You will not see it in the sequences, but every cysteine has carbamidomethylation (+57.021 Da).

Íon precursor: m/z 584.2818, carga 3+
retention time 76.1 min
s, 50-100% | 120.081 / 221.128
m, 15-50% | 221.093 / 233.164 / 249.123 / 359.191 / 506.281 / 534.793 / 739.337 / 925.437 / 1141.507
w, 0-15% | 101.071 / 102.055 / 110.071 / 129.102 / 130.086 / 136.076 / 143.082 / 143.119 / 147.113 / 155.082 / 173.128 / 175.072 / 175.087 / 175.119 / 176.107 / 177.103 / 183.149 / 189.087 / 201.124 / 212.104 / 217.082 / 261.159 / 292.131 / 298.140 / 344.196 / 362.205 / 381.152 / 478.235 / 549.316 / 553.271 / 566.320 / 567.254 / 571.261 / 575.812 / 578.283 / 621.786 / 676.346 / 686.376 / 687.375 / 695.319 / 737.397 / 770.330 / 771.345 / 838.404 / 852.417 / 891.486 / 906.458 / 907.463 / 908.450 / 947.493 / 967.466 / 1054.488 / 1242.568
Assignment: TFLFTSESVGEGHPDK - 0.99
Molecular formula: C78H115N19O27
Explained intensity: 62%
Backbone bonds with an ion: 11 of 15
Observed mass: 1749.824 Da
Annotated peaks: 221.13 [a2+], 120.08 [immonium F], 249.12 [b2+], 739.34 [y7+], 233.16 [internal FL-CO], 359.19 [y3+], 925.44 [y9+], 1141.51 [y11+], 261.16 [internal FL], 1242.57 [y12+], 838.40 [y8+], 129.10 [y1-H2O+], 553.27 [y5+], 147.11 [y1+], 1054.49 [y10+], 110.07 [immonium H], 362.21 [b3+], 621.79 [y12++], 571.26 [y11++], 102.06 [immonium E], 381.15 [internal GEGH], 695.32 [y13++], 217.08 [internal SE], 189.09 [internal TS], 130.09 [y1-NH3+], 344.20 [b3-H2O+], 578.28 [p-H2O+++], 478.24 [y4-H2O+]

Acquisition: The digest was prepared with trypsin. The fragments were produced by HCD.